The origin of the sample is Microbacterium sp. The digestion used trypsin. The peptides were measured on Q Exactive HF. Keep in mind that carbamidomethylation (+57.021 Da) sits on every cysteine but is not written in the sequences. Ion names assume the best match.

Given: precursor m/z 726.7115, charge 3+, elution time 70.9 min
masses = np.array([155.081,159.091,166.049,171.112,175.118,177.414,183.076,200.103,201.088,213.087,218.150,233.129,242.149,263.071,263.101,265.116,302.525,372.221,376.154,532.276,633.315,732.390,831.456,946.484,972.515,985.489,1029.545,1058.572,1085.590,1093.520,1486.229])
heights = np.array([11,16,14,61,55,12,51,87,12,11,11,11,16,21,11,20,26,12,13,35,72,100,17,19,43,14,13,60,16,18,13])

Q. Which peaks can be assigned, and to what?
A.
218.150  y2
532.276  y5
633.315  y6
732.390  y7
831.456  y8
946.484  y9
1093.520  y10
171.112  b2
242.149  b3
972.515  b10
1085.590  b11
183.076  internal-AE-H2O
200.103  internal-QA
201.088  internal-AE
263.071  internal-M[Oxidation]D
376.154  internal-IM[Oxidation]D

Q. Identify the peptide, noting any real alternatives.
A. GLAEM[Oxidation]LKGGVIM[Oxidation]DVVTADQAK 0.99

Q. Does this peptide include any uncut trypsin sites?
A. missed=1; after K7.

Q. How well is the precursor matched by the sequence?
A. The m/z calculates to 726.7097, so the error is +2.5 ppm.

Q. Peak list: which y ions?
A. y2, y5, y6, y7, y8, y9 and y10.

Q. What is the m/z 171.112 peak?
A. m/z 171.112 corresponds to b2, i.e. the first 2 residues (GL), charge 1+.